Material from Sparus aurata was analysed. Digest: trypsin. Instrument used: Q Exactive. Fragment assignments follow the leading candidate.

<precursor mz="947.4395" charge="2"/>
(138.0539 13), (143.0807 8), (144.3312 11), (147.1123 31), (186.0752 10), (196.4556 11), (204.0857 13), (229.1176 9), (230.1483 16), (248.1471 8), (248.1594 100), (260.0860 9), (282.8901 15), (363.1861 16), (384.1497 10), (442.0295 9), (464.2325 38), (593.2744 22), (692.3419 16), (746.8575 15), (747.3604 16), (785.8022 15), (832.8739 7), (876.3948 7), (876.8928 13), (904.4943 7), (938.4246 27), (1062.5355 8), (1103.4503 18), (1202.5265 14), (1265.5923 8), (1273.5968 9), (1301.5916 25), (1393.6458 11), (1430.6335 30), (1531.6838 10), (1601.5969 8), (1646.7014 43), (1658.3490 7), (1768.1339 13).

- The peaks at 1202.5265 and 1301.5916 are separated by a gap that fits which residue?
  The residue matching the gap of 99.0651 is valine (V), residue mass 99.0684.

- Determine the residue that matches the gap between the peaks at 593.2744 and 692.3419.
  Peak-to-peak difference 99.0675; matches valine (V), residue mass 99.0684.

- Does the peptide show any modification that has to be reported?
  No, none to report.

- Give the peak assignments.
  147.1123 y1 +K | 248.1594 y2 +T | 363.1861 y3 +D | 464.2325 y4 +T | 593.2744 y5 +E | 692.3419 y6 +V | 1062.5355 y9 +RDV | 1393.6458 y12 +ESD | 746.8575 y13^2+ +V | 832.8739 y15^2+ +GD | 876.3948 y16^2+ +S | 143.0807 b2 +AA | 1103.4503 b11 | 1202.5265 b12 +V | 1301.5916 b13 +V | 1430.6335 b14 +E | 1531.6838 b15 +T | 1646.7014 b16 +D | 230.1483 y2-18 | 384.1497 b5-18 | 1273.5968 a13 | 938.4246 precursor-18^2+ | 229.1176 int. VE | 260.0860 int. SGD | 747.3604 y13^2+ 13C | 876.8928 y16^2+ 13C

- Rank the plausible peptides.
  AASGDVESDRDVVETDTK - secure, 99%

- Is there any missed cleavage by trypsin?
  1 found, after R10.

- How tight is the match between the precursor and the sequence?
  Expected m/z 947.4372; deviation +2.4 ppm.

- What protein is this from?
  Scaffold attachment factor B (safb, A0A671VNI5), residues 256 to 273.